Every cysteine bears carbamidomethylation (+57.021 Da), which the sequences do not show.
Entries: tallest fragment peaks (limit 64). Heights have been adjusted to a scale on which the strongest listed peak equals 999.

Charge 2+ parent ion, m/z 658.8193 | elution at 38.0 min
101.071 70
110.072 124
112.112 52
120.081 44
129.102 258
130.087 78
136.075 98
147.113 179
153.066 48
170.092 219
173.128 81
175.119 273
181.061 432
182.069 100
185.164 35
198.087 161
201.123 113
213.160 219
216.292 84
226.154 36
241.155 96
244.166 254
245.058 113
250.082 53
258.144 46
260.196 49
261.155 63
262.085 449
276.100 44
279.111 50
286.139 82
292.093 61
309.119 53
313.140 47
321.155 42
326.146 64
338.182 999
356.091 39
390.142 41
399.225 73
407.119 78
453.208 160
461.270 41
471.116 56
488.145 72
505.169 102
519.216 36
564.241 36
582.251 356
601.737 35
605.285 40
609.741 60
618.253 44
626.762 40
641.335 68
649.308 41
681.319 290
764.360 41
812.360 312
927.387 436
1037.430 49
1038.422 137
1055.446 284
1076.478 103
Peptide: [Delta:H(2)C(2)]-ITDDQQESLNK (prob. 0.40)
Observed mass: 1315.624 Da
Interpreted peaks: 101.071 = Imm-Q; 112.112 = a(1); 129.102 = y(1)-H2O; 130.087 = y(1)-NH3; 147.113 = y(1); 213.160 = a(2); 241.155 = b(2); 261.155 = y(2); 461.270 = y(4); 1076.478 = y(9)

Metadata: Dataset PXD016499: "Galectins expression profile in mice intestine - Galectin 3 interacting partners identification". The sample was taken from Mus musculus. Recorded for this sample: strain: C57BL/6; material: jejunum enterocytes. Protein cleavage by trypsin. Fragmentation used: HCD.